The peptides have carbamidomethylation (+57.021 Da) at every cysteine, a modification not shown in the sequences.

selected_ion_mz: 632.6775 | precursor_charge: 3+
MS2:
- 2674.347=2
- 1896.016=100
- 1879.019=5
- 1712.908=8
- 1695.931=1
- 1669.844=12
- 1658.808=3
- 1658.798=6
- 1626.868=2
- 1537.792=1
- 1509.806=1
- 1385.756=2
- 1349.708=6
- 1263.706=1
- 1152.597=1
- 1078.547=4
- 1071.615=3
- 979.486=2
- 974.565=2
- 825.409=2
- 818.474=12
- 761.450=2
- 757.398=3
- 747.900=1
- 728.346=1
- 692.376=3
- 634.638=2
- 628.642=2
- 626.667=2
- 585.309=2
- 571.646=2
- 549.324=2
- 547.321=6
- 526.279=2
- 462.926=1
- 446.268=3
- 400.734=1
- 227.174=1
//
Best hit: ILCFHGPPGVGK[hydroxyisobutyryl]TSIAR - highly likely
PTMs: hydroxyisobutyrylation on K12
Calculated mass: 1895.0087 Da
Cleavages seen: 11 of 16
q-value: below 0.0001
Source protein: Lon protease homolog, mitochondrial (Lonp1, Q8CGK3)
Location: 507-523
Measured neutral mass: 1895.011 Da
Order not fixed by the main ion series: F4-G6, I15-R17
Interpreted peaks: 227.174 -> b2, 400.734 -> y7-H2O++, 446.268 -> y4, 547.321 -> y5, 626.667 -> parent-H2O+++, 728.346 -> b6, 761.450 -> y6, 818.474 -> y7, 825.409 -> b7, 974.565 -> y9, 979.486 -> b9, 1071.615 -> y10, 1078.547 -> b10, 1349.708 -> b12, 1509.806 -> y14, 1537.792 -> b14, 1669.844 -> y15, 1896.016 -> parent

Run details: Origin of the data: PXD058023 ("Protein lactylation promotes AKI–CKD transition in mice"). Organism: Mus musculus. Conditions of this sample: material: kidney. Proteins were proteolysed with trypsin. Which instrument? timsTOF Pro. Fragments with a clear isotope pattern were recalculated as singly charged ions.